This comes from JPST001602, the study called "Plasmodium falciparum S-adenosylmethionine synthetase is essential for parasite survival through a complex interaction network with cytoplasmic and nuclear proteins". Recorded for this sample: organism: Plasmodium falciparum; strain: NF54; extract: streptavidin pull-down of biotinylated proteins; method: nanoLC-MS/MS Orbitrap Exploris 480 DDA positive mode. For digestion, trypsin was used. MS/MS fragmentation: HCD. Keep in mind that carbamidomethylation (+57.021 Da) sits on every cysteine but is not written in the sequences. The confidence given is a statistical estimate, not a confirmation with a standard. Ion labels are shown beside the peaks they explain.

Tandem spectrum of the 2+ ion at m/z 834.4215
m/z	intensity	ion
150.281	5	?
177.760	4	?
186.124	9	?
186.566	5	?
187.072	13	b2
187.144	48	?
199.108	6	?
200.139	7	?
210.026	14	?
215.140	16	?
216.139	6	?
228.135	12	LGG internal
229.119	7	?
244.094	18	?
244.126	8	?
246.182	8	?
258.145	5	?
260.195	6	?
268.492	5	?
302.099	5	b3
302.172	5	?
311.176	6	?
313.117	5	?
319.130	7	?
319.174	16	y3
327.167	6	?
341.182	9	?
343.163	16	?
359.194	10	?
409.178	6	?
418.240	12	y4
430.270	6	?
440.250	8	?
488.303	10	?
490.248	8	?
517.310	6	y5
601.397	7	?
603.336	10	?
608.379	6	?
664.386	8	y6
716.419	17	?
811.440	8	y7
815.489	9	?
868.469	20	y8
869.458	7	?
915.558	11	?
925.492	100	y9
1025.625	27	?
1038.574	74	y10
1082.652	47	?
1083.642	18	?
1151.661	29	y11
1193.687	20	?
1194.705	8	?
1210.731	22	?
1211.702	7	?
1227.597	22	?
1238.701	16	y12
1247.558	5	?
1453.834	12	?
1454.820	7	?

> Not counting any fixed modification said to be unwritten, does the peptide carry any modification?
No.

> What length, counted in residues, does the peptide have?
Residues: 16.

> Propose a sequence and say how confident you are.
GEDQSLLGGFFVVSGR
Match confidence: 90%
Likely co-fragmented peptide: TISGVQGPLVIIEDVK (2+), giving b2 215.140, y2 246.182, b3 302.172, b4 359.194, y5 603.336, y6 716.419, y7 815.489, y9 1025.625, y10 1082.652, y14 1453.834